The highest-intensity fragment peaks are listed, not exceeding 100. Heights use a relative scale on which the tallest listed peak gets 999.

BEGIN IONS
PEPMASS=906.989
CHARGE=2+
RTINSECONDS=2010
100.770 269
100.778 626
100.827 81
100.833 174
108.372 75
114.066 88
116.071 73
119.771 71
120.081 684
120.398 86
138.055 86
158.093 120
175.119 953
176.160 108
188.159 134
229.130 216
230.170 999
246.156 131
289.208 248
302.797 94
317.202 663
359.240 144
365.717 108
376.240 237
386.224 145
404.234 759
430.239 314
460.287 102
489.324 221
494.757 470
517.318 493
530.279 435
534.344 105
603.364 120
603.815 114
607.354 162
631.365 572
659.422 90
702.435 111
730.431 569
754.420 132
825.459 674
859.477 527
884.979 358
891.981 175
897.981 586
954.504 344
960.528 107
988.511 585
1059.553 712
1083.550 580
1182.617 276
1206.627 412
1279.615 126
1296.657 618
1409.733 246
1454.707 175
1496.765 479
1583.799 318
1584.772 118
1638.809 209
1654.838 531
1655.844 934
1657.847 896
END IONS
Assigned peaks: 230.170 = tag ion, 175.119 = y1, 404.234 = b2, 1059.553 = b8, 120.081 = imm(F), 825.459 = y7, 317.202 = b1, 1296.657 = y11, 897.981 = parent-H2O 2+, 988.511 = b7, 1083.550 = y9, 631.365 = b4, 730.431 = b5, 859.477 = b6, 517.318 = b3, 1496.765 = y13, 1206.627 = b9, 954.504 = y8, 1182.617 = y10, 289.208 = a1, 1409.733 = y12, 376.240 = a2, 489.324 = a3, 229.130 = y2-NH3, 607.354 = y5, 386.224 = b2-H2O, 359.240 = y3, 754.420 = y6, 246.156 = y2, 1279.615 = y11-NH3, 603.364 = a4, 158.093 = y1-NH3, 702.435 = a5, 460.287 = y4
Candidate sequences:
1) [+229.1629]-SSINVEEAFFTLAR: 0.99
Mods: a TMT 6/10/11-plex tag on the N-terminus; Explained intensity: 65%; Bonds covered: 13 of 13; Protein: small monomeric GTPase (RAB8B, A0A8V0ZXW3); Location: 191-204; Measured neutral mass: 1811.963 Da; Order taken from the database: none

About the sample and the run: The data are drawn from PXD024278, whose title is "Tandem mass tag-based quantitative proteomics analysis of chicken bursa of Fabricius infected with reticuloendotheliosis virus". Organism: Gallus gallus. Cleavage enzyme: trypsin. Mass spectrometer Q Exactive Plus, fragmentation HCD.